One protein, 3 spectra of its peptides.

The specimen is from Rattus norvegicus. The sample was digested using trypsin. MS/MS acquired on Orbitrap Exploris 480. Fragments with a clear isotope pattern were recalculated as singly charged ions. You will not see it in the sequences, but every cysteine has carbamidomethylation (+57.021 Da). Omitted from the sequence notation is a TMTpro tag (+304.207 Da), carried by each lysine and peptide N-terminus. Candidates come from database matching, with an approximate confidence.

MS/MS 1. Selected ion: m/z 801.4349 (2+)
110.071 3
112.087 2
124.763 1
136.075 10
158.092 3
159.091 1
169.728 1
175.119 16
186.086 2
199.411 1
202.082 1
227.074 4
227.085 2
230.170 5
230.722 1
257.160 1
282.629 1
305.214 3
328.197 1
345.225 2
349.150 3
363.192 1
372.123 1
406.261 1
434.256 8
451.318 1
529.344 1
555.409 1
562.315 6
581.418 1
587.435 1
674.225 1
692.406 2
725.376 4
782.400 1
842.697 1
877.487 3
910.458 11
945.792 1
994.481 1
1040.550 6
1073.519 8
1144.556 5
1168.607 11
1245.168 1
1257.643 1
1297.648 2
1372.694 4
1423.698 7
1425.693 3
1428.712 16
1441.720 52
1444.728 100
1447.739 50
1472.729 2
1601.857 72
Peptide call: EQYGQYALAVR
Estimated probability: 99%
Fragment matches:
y(1) +R: 175.119
y(3) +AV: 345.225
y(5) +AL: 529.344
y(6) +Y: 692.406
y(8) +GQ: 877.487
y(9) +Y: 1040.550
y(10) +Q: 1168.607
b(1) +E: 434.256
b(2) +Q: 562.315
b(3) +Y: 725.376
b(4) +G: 782.400
b(5) +Q: 910.458
b(6) +Y: 1073.519
b(7) +A: 1144.556
b(8) +L: 1257.643
y(1)-17: 158.092
y(2)-17: 257.160
y(3)-17: 328.197
a(1): 406.261
parent: 1601.857
int(QYG): 349.150
R-17 immonium: 112.087
Y immonium: 136.075
intact tag: 305.214

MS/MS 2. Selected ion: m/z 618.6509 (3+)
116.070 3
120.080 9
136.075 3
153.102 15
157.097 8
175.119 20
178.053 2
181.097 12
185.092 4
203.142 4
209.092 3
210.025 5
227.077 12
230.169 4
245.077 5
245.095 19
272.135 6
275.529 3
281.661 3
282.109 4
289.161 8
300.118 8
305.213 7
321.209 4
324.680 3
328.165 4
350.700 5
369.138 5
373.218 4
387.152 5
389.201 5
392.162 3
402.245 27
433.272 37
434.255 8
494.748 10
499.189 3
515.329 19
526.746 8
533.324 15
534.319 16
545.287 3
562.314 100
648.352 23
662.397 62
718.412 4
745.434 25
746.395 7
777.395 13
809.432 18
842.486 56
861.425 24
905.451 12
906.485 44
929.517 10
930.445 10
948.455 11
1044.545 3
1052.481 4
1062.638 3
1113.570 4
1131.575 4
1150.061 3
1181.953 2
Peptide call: QEPSDSPM[Oxidation]FIINR
Estimated probability: 99%
Fragment matches:
y(1) +R: 175.119
y(2) +N: 289.161
y(3) +I: 402.245
y(4) +I: 515.329
y(5) +F: 662.397
y(6) +M[Oxidation]: 809.432
y(7) +P: 906.485
b(1) +Q: 433.272
b(2) +E: 562.314
b(4) +PS: 746.395
b(5) +D: 861.425
b(6) +S: 948.455
y(2)-17: 272.135
y(6)-64: 745.434
y(7)-64: 842.486
y(8)-64: 929.517
y(9)-64: 1044.545
y(10)-64: 1131.575
b(2)-17: 545.287
b(6)-18: 930.445
a(2): 534.319
int(PS-28): 157.097
int(PS): 185.092
int(PM[Oxidation]): 245.095
int(PSD-18): 282.109
int(PSD): 300.118
int(PSDS): 387.152
int(PM[Oxidation]F): 392.162
F immonium: 120.080
intact tag: 305.213

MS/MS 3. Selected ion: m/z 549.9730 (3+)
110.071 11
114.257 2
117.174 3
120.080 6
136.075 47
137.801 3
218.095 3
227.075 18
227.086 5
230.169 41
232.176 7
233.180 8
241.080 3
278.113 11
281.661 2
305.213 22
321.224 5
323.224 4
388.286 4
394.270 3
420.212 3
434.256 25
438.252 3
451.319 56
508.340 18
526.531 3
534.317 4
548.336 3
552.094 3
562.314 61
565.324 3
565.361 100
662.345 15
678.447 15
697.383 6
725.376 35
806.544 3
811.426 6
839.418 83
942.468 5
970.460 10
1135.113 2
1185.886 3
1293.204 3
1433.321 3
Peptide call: EQYNMLGGK
Estimated probability: 99%
Fragment matches:
y(1) +K: 451.319
y(2) +G: 508.340
y(3) +G: 565.361
y(4) +L: 678.447
b(1) +E: 434.256
b(2) +Q: 562.314
b(3) +Y: 725.376
b(4) +N: 839.418
b(5) +M: 970.460
y(3)-17: 548.336
a(2): 534.317
a(3): 697.383
a(4): 811.426
a(5): 942.468
int(YN): 278.113
Y immonium: 136.075
intact tag: 305.213

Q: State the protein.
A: Desmoglein-1 (DSG1, Q02413, Homo sapiens).

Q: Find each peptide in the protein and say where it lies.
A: QEPSDSPMFIINR (201-213), EQYGQYALAVR (228-238), EQYNMLGGK (451-459).

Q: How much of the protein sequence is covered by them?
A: The covered part amounts to 33 of 1049 residues (3%).